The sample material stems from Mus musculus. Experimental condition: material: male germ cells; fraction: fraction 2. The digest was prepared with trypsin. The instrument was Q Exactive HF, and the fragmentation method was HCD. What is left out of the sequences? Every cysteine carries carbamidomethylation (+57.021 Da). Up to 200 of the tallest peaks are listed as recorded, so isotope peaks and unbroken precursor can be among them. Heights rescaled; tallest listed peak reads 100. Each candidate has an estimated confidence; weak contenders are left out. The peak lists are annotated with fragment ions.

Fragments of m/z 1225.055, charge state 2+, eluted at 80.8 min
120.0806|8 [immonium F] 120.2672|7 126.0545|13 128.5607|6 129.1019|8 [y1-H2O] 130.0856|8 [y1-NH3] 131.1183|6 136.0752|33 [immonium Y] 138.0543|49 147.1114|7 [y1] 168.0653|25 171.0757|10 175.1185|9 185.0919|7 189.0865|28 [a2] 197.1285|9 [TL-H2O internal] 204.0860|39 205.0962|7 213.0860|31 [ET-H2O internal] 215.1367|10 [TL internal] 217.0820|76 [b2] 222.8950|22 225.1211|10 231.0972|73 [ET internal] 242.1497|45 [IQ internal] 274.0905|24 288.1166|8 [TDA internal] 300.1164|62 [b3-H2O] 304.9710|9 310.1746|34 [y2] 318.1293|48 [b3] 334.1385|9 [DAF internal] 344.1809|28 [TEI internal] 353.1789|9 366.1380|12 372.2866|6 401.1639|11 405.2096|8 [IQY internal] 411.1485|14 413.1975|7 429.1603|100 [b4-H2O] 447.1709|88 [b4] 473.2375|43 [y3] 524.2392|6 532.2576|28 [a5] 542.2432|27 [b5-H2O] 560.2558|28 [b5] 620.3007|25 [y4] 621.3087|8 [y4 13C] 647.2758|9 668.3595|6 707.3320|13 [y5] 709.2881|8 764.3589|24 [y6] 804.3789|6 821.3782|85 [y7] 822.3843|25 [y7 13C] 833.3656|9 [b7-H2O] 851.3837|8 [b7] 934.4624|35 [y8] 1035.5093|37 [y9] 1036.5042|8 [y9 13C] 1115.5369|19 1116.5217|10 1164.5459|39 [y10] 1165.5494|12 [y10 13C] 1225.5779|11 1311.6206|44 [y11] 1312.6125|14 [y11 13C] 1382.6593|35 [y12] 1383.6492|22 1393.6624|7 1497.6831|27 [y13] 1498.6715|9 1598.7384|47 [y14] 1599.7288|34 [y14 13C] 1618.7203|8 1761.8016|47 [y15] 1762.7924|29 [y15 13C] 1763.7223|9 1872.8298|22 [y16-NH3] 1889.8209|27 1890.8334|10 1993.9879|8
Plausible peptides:
  SETEIQYTDAFETLGGSFYYK, probability 99%
Modified residues: none; Formula: C112H157N23O39; Protein match: Testis expressed gene 16 (Tex16, F6Z198); Precursor neutral mass: 2448.095 Da; Order taken from the database: S1-E2